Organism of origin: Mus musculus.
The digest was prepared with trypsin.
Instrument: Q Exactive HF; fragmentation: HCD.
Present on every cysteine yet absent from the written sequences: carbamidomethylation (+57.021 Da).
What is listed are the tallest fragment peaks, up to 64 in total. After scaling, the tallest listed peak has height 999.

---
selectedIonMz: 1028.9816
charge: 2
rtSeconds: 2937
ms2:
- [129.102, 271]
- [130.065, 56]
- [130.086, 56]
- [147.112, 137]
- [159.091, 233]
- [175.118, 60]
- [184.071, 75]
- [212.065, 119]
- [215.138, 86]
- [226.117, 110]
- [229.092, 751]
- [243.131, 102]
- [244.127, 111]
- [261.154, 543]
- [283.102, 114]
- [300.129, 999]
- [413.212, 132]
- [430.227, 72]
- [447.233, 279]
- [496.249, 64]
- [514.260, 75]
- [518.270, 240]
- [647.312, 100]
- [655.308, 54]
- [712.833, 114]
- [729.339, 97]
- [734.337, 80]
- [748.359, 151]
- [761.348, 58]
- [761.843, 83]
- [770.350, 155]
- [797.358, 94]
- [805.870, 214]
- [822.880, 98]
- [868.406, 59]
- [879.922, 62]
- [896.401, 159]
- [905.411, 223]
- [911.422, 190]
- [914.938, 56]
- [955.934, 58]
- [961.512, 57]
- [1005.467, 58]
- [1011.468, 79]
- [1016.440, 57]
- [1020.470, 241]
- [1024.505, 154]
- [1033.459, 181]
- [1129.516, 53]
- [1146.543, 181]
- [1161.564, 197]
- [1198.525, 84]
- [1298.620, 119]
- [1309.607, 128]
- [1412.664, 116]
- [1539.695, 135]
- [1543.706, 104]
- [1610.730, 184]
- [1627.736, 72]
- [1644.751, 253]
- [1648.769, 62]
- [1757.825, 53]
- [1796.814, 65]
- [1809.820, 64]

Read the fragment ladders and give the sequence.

The precursor, m/z 1028.9816 with charge state 2+, has neutral mass 2055.949 Da.

For the y series, read from the C-terminus and start from water plus a proton (19.018):
y1 147.112: +128.094 = K
y2 261.154: +114.042 = N
y3 447.233: +186.079 = W
y4 518.270: +71.037 = A
y5 647.312: +129.042 = E
y6 748.359: +101.047 = T
y7 911.422: +163.063 = Y
y8 1024.505: +113.083 = L/I
y9 1161.564: +137.059 = H
y10 1298.620: +137.056 = H
y11 1412.664: +114.044 = N
y12 1543.706: +131.042 = M
y13 1644.751: +101.045 = T
y14 1757.825: +113.074 = L/I
From: last y ion; to: whole peptide (MH+); difference: 299.13 = unidentified residues

The b series goes from the N-terminus, and its starting value is a proton (1.007):
b2 229.092: +228.085 = possibly M + P, or N + N
b3 300.129: +71.037 = A
b4 413.212: +113.083 = L/I
b5 514.260: +101.048 = T
b 896.401: +382.141 = unidentified residues
b 1033.459: +137.058 = H
b 1146.543: +113.084 = L/I
b 1309.607: +163.064 = Y
b 1539.695: +230.088 = possibly E + T
b 1610.730: +71.035 = A
b 1796.814: +186.084 = W
Mass difference, last b ion to MH+ minus H2O: 242.13 = possibly E + L/I, or K + N

From these steps alone: [gap 228.085]ALTMNHHLYTEAWNK. L stands for leucine or isoleucine, which have the same mass.

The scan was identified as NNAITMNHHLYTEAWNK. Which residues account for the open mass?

NN accounts for the 228.085 gap (calc. 228.086).
Its calculated mass is 2055.958 Da, and the precursor gives 2055.949.

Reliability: firm
Marked peaks: 147.11 y1+, 261.15 y2+, 447.23 y3+, 518.27 y4+, 647.31 y5+, 748.36 y6+, 911.42 y7+, 1024.51 y8+, 1161.56 y9+, 1298.62 y10+, 1412.66 y11+, 1543.71 y12+, 1644.75 y13+, 822.88 y13++, 1757.83 y14+, 914.94 y15++, 229.09 b2+, 300.13 b3+, 413.21 b4+, 514.26 b5+, 896.40 b8+, 1033.46 b9+, 1146.54 b10+, 1309.61 b11+, 655.31 b11++, 1539.70 b13+, 770.35 b13++, 1610.73 b14+, 805.87 b14++, 1796.81 b15+, 955.93 b16++, 129.10 y1-H2O+, 130.09 y1-NH3+, 244.13 y2-NH3+, 1627.74 y13-NH3+, 212.07 b2-NH3+, 283.10 b3-NH3+, 496.25 b5-H2O+, 1016.44 b9-NH3+, 1129.52 b10-NH3+, 761.35 b13-H2O++, 761.84 b13-NH3++, 797.36 b14-NH3++, 868.41 a8+, 1005.47 a9+, 1020.47 precursor-NH3++, 215.14 IT internal, 159.09 imm W